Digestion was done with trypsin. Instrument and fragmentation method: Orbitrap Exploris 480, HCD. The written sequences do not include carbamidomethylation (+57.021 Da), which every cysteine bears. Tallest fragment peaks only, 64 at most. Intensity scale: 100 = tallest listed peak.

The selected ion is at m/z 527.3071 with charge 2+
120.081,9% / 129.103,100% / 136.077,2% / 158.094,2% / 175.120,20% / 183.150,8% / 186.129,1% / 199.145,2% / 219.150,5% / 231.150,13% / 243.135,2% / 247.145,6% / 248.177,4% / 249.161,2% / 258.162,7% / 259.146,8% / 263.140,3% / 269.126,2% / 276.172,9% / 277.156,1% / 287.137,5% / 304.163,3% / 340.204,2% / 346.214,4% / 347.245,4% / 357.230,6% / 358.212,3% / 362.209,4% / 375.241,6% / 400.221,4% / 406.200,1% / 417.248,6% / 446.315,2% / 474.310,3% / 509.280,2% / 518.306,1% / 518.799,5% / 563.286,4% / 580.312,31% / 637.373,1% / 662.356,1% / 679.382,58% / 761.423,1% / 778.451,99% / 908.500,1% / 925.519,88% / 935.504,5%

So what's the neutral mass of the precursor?
(m/z − 1.00728) × 2 = 1052.600 Da.

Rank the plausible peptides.
#1 KFVVYIER	near certain

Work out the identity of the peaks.
ion	m/z
y1	175.12
y2	304.16
y3	417.25
y4	580.31
y5	679.38
y6	778.45
y7	925.52
b2	276.17
b3	375.24
b4	474.31
b5	637.37
y1-NH3	158.09
y2-NH3	287.14
y3-NH3	400.22
y4-NH3	563.29
y5-NH3	662.36
y6-NH3	761.42
y7-NH3	908.50
b2-H2O	258.16
b2-NH3	259.15
b3-H2O	357.23
b3-NH3	358.21
a2	248.18
a3	347.25
a4	446.32
precursor-H2O++	518.31
precursor-NH3++	518.80
int. VV	199.15
int. FV-CO	219.15
int. IE	243.14
int. FV	247.15
int. YI-CO	249.16
int. VY	263.14
int. YI	277.16
int. FVV	346.21
int. VVY	362.21
int. YIE	406.20
int. FVVY	509.28
imm(F)	120.08
imm(Y)	136.08

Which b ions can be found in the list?
b2, b3, b4 and b5.

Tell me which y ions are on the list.
y1, y2, y3, y4, y5, y6 and y7.